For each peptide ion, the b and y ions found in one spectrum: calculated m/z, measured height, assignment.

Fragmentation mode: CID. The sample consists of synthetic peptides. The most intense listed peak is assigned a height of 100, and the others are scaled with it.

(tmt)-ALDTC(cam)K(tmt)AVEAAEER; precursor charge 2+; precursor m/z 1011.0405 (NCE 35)
301.207 8 b1+
304.162 7 y2+
414.291 8 b2+
504.241 2 y4+
529.318 73 b3+
575.278 29 y5+
609.849 7 b7++
616.346 6 y9++
630.366 3 b4+
659.384 3 b8++
696.361 10 y10++
704.321 7 y6+
723.905 9 b9++
746.885 100 y11++
759.424 7 b10++
790.397 2 b5+
794.942 8 b11++
803.389 22 y7+
804.398 4 y12++
859.463 13 b12++
860.940 21 y13++
874.427 20 y8+
923.985 28 b13++
1147.655 5 b6+
1218.692 4 b7+
1231.684 9 y9+
1317.760 10 b8+
1391.715 10 y10+
1446.803 41 b9+
1492.763 76 y11+
1517.840 11 b10+
1588.877 5 b11+
1607.790 10 y12+
1717.919 21 b12+
1720.874 5 y13+
1846.962 25 b13+

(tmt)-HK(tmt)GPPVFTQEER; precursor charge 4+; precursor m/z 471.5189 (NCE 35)
175.119 7 y1+
261.174 4 b3+++
281.135 4 y4++
293.525 18 b4+++
304.162 10 y2+
325.876 10 b5+++
331.659 22 y5++
358.899 100 b6+++
362.747 4 b2++
367.229 1 b1+
391.258 44 b3++
405.193 37 y6++
407.922 84 b7+++
433.204 30 y3+
439.784 11 b4++
441.604 51 b8+++
454.727 10 y7++
484.291 24 b9+++
488.311 1 b5++
527.305 20 b10+++
537.845 73 b6++
551.780 2 y9++
561.263 30 y4+
570.319 13 b11+++
580.291 1 y10++
611.379 48 b7++
662.310 35 y5+
809.379 15 y6+

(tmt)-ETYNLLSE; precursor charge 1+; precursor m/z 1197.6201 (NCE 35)
359.213 3 b1+
460.260 5 b2+
623.324 10 b3+
737.367 43 b4+
738.367 4 y6+
850.451 79 b5+
963.535 100 b6+
1050.567 46 b7+

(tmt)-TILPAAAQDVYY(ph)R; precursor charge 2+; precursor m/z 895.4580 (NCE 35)
331.218 17 b1+
418.149 2 y2+
444.302 38 b2+
557.386 68 b3+
581.212 8 y3+
617.269 3 y10++
654.439 2 b4+
673.811 2 y11++
680.280 51 y4+
725.476 13 b5+
730.353 1 y12++
795.307 10 y5+
796.513 16 b6+
867.550 14 b7+
923.366 1 y6+
994.403 14 y7+
995.609 11 b8+
1065.440 15 y8+
1110.636 39 b9+
1136.477 16 y9+
1209.704 10 b10+
1233.530 100 y10+
1346.614 23 y11+
1372.767 4 b11+
1459.698 10 y12+
1615.797 5 b12+

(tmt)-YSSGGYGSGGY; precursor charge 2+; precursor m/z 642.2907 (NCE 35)
182.081 5 y1+
239.103 18 y2+
296.124 26 y3+
383.156 19 y4+
393.234 10 b1+
440.178 60 y5+
480.266 8 b2+
567.298 11 b3+
603.241 19 y6+
624.319 76 b4+
660.262 8 y7+
681.341 21 b5+
717.284 8 y8+
804.316 8 y9+
844.404 100 b6+
891.348 6 y10+
901.425 42 b7+
988.457 68 b8+
1045.479 37 b9+
1102.500 39 b10+